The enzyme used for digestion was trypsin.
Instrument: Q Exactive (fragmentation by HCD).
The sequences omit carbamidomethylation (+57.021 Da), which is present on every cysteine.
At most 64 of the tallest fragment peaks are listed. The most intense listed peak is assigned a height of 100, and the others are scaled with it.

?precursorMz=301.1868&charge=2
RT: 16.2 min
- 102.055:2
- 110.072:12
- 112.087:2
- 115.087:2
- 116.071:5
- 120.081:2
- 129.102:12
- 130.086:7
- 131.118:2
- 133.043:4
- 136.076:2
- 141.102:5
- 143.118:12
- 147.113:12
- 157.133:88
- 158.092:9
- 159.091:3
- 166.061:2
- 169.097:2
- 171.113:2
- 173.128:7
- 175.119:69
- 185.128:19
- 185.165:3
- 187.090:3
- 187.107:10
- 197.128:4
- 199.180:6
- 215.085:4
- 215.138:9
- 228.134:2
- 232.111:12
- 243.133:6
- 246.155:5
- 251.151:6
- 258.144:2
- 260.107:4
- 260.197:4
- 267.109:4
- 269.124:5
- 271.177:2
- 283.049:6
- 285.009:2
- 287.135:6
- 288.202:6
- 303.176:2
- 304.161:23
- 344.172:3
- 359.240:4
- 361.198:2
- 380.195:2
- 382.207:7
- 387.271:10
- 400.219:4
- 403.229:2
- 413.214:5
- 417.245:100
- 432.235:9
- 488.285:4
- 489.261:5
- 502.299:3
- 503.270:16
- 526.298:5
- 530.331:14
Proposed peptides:
- LAGVGGK (low, 55%)
- something unlisted (low, 45%)
Measured neutral mass: 600.359 Da
Peak labels: 147.11 = y1 | 417.25 = y5 | 488.29 = y6 | 185.13 = b2 | 129.10 = y1-H2O | 130.09 = y1-NH3 | 187.11 = y2-NH3 | 400.22 = y5-NH3 | 157.13 = a2 | 228.13 = int(AGV)